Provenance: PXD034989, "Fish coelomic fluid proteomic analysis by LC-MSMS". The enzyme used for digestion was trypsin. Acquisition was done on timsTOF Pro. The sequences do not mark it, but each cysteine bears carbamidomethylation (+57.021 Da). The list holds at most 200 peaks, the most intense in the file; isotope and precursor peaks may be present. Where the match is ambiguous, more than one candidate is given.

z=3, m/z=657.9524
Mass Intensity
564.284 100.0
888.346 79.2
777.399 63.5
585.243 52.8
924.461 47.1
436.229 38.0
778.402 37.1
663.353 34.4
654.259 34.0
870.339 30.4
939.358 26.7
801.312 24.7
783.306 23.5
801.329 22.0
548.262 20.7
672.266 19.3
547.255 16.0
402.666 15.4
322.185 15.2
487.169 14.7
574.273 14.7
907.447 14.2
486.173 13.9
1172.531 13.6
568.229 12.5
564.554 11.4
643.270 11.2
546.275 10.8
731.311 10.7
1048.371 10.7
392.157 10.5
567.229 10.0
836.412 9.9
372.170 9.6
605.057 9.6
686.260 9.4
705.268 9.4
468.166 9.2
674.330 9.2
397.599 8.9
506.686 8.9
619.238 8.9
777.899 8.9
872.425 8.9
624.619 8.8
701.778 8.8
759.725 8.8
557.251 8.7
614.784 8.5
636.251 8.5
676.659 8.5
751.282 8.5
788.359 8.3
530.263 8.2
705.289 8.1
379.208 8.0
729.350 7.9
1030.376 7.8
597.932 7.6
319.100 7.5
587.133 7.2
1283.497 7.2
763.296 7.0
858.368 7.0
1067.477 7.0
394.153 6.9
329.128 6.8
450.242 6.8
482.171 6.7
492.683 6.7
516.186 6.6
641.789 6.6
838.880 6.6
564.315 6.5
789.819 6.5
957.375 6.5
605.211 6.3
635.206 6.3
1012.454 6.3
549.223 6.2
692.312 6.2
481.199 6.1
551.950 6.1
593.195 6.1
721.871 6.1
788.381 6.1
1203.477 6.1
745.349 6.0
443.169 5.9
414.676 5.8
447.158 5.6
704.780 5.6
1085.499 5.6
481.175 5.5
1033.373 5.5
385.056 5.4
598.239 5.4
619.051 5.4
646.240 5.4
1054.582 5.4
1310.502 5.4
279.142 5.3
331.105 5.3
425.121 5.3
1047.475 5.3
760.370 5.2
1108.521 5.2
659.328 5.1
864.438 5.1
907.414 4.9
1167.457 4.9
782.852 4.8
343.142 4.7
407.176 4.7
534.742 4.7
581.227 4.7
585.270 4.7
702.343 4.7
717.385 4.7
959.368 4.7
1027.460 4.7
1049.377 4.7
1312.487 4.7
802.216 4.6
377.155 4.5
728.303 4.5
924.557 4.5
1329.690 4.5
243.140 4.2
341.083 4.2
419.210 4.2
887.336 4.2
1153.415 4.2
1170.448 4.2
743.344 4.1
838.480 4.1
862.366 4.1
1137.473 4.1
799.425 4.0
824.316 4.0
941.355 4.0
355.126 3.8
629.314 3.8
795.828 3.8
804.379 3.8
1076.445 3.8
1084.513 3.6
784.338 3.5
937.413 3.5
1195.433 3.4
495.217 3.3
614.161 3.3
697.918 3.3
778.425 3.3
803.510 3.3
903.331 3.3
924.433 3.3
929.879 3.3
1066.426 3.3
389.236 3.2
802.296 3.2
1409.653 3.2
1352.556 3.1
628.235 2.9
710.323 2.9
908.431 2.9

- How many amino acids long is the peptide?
  Residues: 17.

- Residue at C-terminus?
  Arginine [R].

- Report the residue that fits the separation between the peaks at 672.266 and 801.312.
  Spacing 129.046 -> glutamate (E), residue mass 129.043.

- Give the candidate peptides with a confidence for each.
    HTCSVSESCFNVQGGFR (confidence 0.99)

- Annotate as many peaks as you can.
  {"322.19": "y2", "379.21": "y3", "392.16": "b7-H2O(2+)", "436.23": "y4", "468.17": "b4-H2O", "486.17": "b4", "547.26": "y5-NH3", "564.28": "y5", "567.23": "b5-H2O", "585.24": "b5", "641.79": "y11-H2O(2+)", "646.24": "b11-H2O(2+)", "654.26": "b6-H2O", "663.35": "y6", "672.27": "b6", "704.78": "b12(2+)", "760.37": "y7-NH3", "777.40": "y7", "778.40": "y7 isotope", "783.31": "b7-H2O", "801.31": "b7", "858.37": "y15-H2O(2+)", "870.34": "b8-H2O", "888.35": "b8", "907.45": "y8-NH3", "924.46": "y8", "1030.38": "b9-H2O", "1048.37": "b9", "1049.38": "b9 isotope", "1067.48": "y9-NH3", "1195.43": "b10"}

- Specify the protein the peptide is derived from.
  Fibulin-1 (LOC116039765, A0A8D0AT71, Sander lucioperca), residues 521 to 537.

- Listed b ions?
  b4, b5, b6, b7, b8, b9, b10 and b12.